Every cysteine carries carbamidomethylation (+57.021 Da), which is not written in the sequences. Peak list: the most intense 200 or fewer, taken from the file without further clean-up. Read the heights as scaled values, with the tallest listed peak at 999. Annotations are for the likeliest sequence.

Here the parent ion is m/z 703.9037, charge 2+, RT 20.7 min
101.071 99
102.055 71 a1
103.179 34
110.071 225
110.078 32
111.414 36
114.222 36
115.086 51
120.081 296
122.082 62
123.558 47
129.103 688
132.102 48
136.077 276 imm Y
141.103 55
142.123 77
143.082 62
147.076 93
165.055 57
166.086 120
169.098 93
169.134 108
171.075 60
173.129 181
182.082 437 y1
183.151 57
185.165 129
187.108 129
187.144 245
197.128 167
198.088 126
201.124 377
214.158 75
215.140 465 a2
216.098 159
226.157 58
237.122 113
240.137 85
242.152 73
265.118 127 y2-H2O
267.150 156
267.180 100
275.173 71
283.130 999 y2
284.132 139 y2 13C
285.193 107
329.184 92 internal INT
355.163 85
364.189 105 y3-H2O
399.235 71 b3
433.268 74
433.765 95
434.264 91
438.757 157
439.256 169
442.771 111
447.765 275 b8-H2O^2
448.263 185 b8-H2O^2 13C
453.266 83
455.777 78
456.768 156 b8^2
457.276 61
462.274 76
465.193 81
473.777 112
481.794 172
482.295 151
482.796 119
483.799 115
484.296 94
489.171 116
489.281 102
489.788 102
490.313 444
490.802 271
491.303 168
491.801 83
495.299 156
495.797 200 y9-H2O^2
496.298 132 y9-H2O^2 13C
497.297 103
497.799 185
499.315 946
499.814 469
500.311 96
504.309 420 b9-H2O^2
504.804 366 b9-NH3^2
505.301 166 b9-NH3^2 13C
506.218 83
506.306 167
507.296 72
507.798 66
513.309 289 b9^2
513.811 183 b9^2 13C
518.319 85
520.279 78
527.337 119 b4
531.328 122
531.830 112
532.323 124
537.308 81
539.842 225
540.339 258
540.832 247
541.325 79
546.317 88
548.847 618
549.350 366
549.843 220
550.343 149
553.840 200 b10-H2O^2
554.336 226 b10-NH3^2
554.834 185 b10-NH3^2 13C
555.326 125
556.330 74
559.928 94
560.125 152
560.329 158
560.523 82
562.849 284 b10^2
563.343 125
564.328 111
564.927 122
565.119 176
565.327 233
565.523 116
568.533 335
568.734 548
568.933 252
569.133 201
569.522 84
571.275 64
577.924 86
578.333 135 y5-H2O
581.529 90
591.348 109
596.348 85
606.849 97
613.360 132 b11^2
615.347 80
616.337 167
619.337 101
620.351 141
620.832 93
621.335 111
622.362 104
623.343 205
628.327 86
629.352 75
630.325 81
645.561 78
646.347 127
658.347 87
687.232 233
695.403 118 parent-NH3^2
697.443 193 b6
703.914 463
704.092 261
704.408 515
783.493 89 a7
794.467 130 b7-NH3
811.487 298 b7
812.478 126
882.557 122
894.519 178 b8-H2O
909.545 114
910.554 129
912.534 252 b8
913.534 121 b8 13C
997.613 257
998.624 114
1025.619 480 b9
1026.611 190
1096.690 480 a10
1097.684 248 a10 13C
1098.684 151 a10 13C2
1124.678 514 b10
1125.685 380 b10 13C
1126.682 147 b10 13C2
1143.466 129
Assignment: ELRKGINTLVTY (99%)
Mods: none
Chemical formula: C63H107N17O19
Precursor mass error: -0.0 ppm
Intensity explained: 33%
Measured neutral mass: 1405.793 Da
Order not shown by the fragments: E1-R3, G5-I6

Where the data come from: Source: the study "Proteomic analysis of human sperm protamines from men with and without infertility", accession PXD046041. Origin (species): Homo sapiens. Experimental condition: material: sperm; extract: acid-extracted protamines, gel bands of protamine 1 and 2. Proteins were proteolysed with chymotrypsin. Instrument: Orbitrap Fusion Lumos.